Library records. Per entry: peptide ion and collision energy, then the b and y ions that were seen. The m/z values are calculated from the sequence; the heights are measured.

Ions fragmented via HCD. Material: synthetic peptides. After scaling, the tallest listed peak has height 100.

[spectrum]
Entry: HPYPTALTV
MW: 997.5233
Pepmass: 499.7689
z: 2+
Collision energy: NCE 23
m/z & Relative intensity & Ion \\
110.071 & 4.0 & imm H \\
118.086 & 18.0 & y1 \\
219.134 & 73.0 & y2 \\
235.119 & 5.0 & b2 \\
332.218 & 3.0 & y3 \\
334.164 & 3.0 & b6²⁺ \\
390.706 & 11.0 & b7²⁺ \\
398.182 & 3.0 & b3 \\
441.229 & 41.0 & b8²⁺ \\
596.283 & 3.0 & b5 \\
667.320 & 47.0 & b6 \\
780.404 & 100.0 & b7 \\
881.452 & 25.0 & b8 \\

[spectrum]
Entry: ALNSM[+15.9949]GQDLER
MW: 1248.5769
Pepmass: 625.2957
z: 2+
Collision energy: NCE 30
m/z & Relative intensity & Ion \\
175.119 & 19.0 & y1 \\
185.128 & 44.0 & b2 \\
299.171 & 15.0 & b3 \\
304.162 & 15.0 & y2 \\
386.203 & 7.0 & b4 \\
417.246 & 20.0 & y3 \\
432.698 & 7.0 & y7²⁺ \\
476.214 & 15.0 & y8²⁺ \\
532.273 & 24.0 & y4 \\
533.239 & 25.0 & b5 \\
589.777 & 7.0 & y10²⁺ \\
660.331 & 13.0 & y5 \\
717.353 & 100.0 & y6 \\
864.388 & 38.0 & y7 \\
951.420 & 62.0 & y8 \\
1065.463 & 53.0 & y9 \\

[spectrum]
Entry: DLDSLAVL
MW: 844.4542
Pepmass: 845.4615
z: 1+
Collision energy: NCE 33
m/z & Relative intensity & Ion \\
229.118 & 81.4 & b2 \\
231.170 & 14.3 & y2 \\
344.145 & 68.6 & b3 \\
431.177 & 87.2 & b4 \\
544.261 & 52.9 & b5 \\
615.298 & 100.0 & b6 \\
714.367 & 18.6 & b7 \\

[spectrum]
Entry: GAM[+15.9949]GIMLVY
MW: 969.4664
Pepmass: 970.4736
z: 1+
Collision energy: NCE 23
m/z & Relative intensity & Ion \\
281.150 & 2.0 & y2 \\
333.123 & 3.0 & b4 \\
446.207 & 18.0 & b5 \\
525.274 & 5.0 & y4 \\
577.247 & 29.0 & b6 \\
690.331 & 64.0 & b7 \\
789.400 & 100.0 & b8 \\
842.415 & 3.0 & y7 \\

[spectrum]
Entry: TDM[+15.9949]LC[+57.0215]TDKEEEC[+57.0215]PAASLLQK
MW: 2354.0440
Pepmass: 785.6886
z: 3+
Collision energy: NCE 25
m/z & Relative intensity & Ion \\
147.113 & 5.0 & y1 \\
217.082 & 3.0 & b2 \\
275.171 & 4.0 & y2 \\
364.117 & 13.0 & b3 \\
388.255 & 3.0 & y3 \\
414.253 & 48.0 & y8²⁺ \\
477.201 & 8.0 & b4 \\
494.268 & 21.0 & y9²⁺ \\
501.340 & 2.0 & y4 \\
555.726 & 3.0 & b9²⁺ \\
558.790 & 2.0 & y10²⁺ \\
588.372 & 9.0 & y5 \\
620.247 & 11.0 & b10²⁺ \\
637.232 & 7.0 & b5 \\
659.409 & 13.0 & y6 \\
684.768 & 22.0 & b11²⁺ \\
730.446 & 9.0 & y7 \\
738.280 & 2.0 & b6 \\
751.880 & 3.0 & y13²⁺ \\
764.784 & 25.0 & b12²⁺ \\
809.393 & 5.0 & y14²⁺ \\
813.310 & 2.0 & b13²⁺ \\
827.499 & 100.0 & y8 \\
848.829 & 4.0 & b14²⁺ \\
853.307 & 2.0 & b7 \\
859.917 & 19.0 & y15²⁺ \\
884.347 & 4.0 & b15²⁺ \\
939.932 & 28.0 & y16²⁺ \\
987.529 & 14.0 & y9 \\
996.474 & 17.0 & y17²⁺ \\
1069.992 & 5.0 & y18²⁺ \\
1110.444 & 4.0 & b9 \\
1116.572 & 6.0 & y10 \\
1239.487 & 6.0 & b10 \\
1245.614 & 1.0 & y11 \\
1368.529 & 15.0 & b11 \\
1374.657 & 2.0 & y12 \\
1528.560 & 9.0 & b12 \\

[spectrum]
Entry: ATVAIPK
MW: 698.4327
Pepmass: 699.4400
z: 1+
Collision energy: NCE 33
m/z & Relative intensity & Ion \\
147.113 & 5.0 & y1 \\
173.092 & 4.0 & b2 \\
244.166 & 77.0 & y2 \\
272.160 & 29.0 & b3 \\
343.198 & 100.0 & b4 \\
357.250 & 8.0 & y3 \\
428.287 & 11.0 & y4 \\
456.282 & 9.0 & b5 \\

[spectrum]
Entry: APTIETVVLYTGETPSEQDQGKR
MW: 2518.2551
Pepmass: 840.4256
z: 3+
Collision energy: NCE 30
m/z & Relative intensity & Ion \\
169.097 & 25.0 & b2 \\
175.119 & 14.0 & y1 \\
270.145 & 28.0 & b3 \\
360.235 & 4.0 & y3 \\
383.229 & 11.0 & b4 \\
488.294 & 19.0 & y4 \\
512.271 & 13.0 & b5 \\
522.757 & 58.0 & y9²⁺ \\
573.281 & 22.0 & y10²⁺ \\
603.321 & 3.0 & y5 \\
613.319 & 4.0 & b6 \\
666.313 & 6.0 & y12²⁺ \\
712.388 & 12.0 & b7 \\
716.837 & 12.0 & y13²⁺ \\
731.379 & 6.0 & y6 \\
798.368 & 23.0 & y14²⁺ \\
811.456 & 13.0 & b8 \\
854.910 & 26.0 & y15²⁺ \\
860.422 & 5.0 & y7 \\
904.445 & 31.0 & y16²⁺ \\
924.540 & 16.0 & b9 \\
947.454 & 10.0 & y8 \\
953.979 & 15.0 & y17²⁺ \\
1004.503 & 32.0 & y18²⁺ \\
1044.507 & 100.0 & y9 \\
1069.024 & 37.0 & y19²⁺ \\
1125.566 & 11.0 & y20²⁺ \\
1145.555 & 29.0 & y10 \\
1176.090 & 21.0 & y21²⁺ \\
1274.597 & 4.0 & y11 \\
1331.619 & 25.0 & y12 \\
1432.666 & 22.0 & y13 \\
1595.730 & 12.0 & y14 \\

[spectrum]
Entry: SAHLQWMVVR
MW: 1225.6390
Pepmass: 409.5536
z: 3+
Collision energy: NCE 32
m/z & Relative intensity & Ion \\
175.119 & 38.0 & y1 \\
187.132 & 2.0 & y3²⁺ \\
274.187 & 31.0 & y2 \\
296.135 & 43.0 & b3 \\
362.182 & 1.0 & b6²⁺ \\
373.256 & 100.0 & y3 \\
409.219 & 34.0 & b4 \\
504.296 & 53.0 & y4 \\
537.278 & 32.0 & b5 \\
690.376 & 11.0 & y5 \\
723.357 & 9.0 & b6 \\
818.434 & 1.0 & y6 \\
931.518 & 1.0 & y7 \\

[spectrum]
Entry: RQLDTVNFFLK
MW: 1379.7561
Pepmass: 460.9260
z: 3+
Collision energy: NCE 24
m/z & Relative intensity & Ion \\
147.113 & 9.0 & y1 \\
257.143 & 4.0 & b4²⁺ \\
260.197 & 7.0 & y2 \\
277.670 & 1.0 & y4²⁺ \\
285.167 & 10.0 & b2 \\
307.666 & 10.0 & b5²⁺ \\
334.692 & 12.0 & y5²⁺ \\
384.226 & 3.0 & y6²⁺ \\
398.251 & 10.0 & b3 \\
407.265 & 11.0 & y3 \\
434.750 & 2.0 & y7²⁺ \\
487.756 & 2.0 & b8²⁺ \\
513.278 & 28.0 & b4 \\
614.326 & 83.0 & b5 \\
668.377 & 100.0 & y5 \\
713.394 & 12.0 & b6 \\
767.445 & 12.0 & y6 \\
827.437 & 5.0 & b7 \\
868.493 & 8.0 & y7 \\
974.505 & 2.0 & b8 \\
983.520 & 1.0 & y8 \\

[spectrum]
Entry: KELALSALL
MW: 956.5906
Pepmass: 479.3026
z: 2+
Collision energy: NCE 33
m/z & Relative intensity & Ion \\
132.102 & 100.0 & y1 \\
245.186 & 43.0 & y2 \\
258.145 & 5.0 & b2 \\
321.695 & 3.0 & b6²⁺ \\
371.229 & 8.0 & b3 \\
403.255 & 1.0 & y4 \\
442.266 & 10.0 & b4 \\
555.350 & 14.0 & b5 \\
642.382 & 13.0 & b6 \\
713.419 & 78.0 & b7 \\
826.503 & 21.0 & b8 \\

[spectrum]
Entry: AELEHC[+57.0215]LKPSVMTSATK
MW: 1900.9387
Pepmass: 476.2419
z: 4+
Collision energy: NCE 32
m/z & Relative intensity & Ion \\
147.113 & 39.6 & y1 \\
201.087 & 58.3 & b2 \\
203.618 & 3.1 & y4²⁺ \\
248.160 & 47.9 & y2 \\
254.142 & 5.2 & y5²⁺ \\
314.171 & 6.2 & b3 \\
319.198 & 28.1 & y3 \\
319.663 & 4.2 & y6²⁺ \\
388.222 & 6.2 & y11³⁺ \\
406.230 & 66.7 & y4 \\
443.214 & 4.2 & b4 \\
461.239 & 30.2 & y9²⁺ \\
487.251 & 28.1 & y13³⁺ \\
507.277 & 100.0 & y5 \\
525.287 & 8.3 & y10²⁺ \\
539.771 & 4.2 & b9²⁺ \\
552.269 & 4.2 & b15³⁺ \\
567.960 & 25.0 & y15³⁺ \\
580.273 & 9.4 & b5 \\
583.287 & 16.7 & b10²⁺ \\
610.974 & 5.2 & y16³⁺ \\
632.821 & 24.0 & b11²⁺ \\
638.318 & 47.9 & y6 \\
661.844 & 16.7 & y12²⁺ \\
698.342 & 2.1 & b12²⁺ \\
730.373 & 15.6 & y13²⁺ \\
737.386 & 12.5 & y7 \\
740.303 & 12.5 & b6 \\
794.895 & 6.2 & y14²⁺ \\
824.418 & 14.6 & y8 \\
853.387 & 22.9 & b7 \\
921.471 & 31.2 & y9 \\
981.482 & 9.4 & b8 \\
1049.566 & 3.1 & y10 \\
1162.650 & 2.1 & y11 \\

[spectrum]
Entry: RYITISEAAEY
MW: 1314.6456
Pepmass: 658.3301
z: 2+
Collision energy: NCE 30
m/z & Relative intensity & Ion \\
182.081 & 57.0 & y1 \\
311.124 & 13.0 & y2 \\
367.713 & 8.0 & b6²⁺ \\
382.161 & 6.0 & y3 \\
432.235 & 17.0 & b7²⁺ \\
433.256 & 8.0 & b3 \\
467.753 & 49.0 & b8²⁺ \\
534.303 & 9.0 & b4 \\
647.388 & 40.0 & b5 \\
734.420 & 17.0 & b6 \\
863.462 & 80.0 & b7 \\
934.499 & 80.0 & b8 \\
1005.536 & 100.0 & b9 \\
1134.579 & 58.0 & b10 \\